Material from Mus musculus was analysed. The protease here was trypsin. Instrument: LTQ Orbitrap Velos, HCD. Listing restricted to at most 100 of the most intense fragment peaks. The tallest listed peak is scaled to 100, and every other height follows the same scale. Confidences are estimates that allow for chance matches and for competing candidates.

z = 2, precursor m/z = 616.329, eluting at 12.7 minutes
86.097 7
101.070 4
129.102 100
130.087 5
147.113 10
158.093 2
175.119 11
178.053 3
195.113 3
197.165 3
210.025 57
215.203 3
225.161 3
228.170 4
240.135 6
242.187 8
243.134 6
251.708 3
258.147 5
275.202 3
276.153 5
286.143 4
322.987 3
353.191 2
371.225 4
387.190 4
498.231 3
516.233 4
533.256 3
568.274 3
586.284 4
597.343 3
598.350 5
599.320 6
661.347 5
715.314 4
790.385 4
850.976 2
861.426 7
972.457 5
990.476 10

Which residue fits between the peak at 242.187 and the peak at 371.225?
The difference is 129.038, which corresponds to glutamate (E), residue mass 129.043.

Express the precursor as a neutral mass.
Result 1230.643 Da; calc: (m/z − 1.00728) × 2.

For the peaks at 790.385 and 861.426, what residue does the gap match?
For a gap of 71.041, the match is alanine (A), with residue mass 71.037.

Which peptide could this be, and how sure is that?
LKEAEKQEEK (99%)

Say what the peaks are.
y1 (147.11), y2 (276.15), y4 (533.26), y5 (661.35), y6 (790.39), y7 (861.43), y8 (990.48), b2 (242.19), b3 (371.23), y1-H2O (129.10), y1-NH3 (130.09), y2-H2O (258.15), y3-H2O (387.19), y4-NH3 (516.23), y8-H2O (972.46), b2-NH3 (225.16), L/I immonium (86.10), Q immonium (101.07)

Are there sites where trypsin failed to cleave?
Missed sites: 2, after K2 and K6.

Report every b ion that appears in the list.
b2 and b3.

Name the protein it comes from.
SLIT-ROBO Rho GTPase-activating protein 1 (Srgap1, Q91Z69), residues 182 to 191 (other genes whose proteins hold it: 2).

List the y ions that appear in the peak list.
y1, y2, y4, y5, y6, y7 and y8.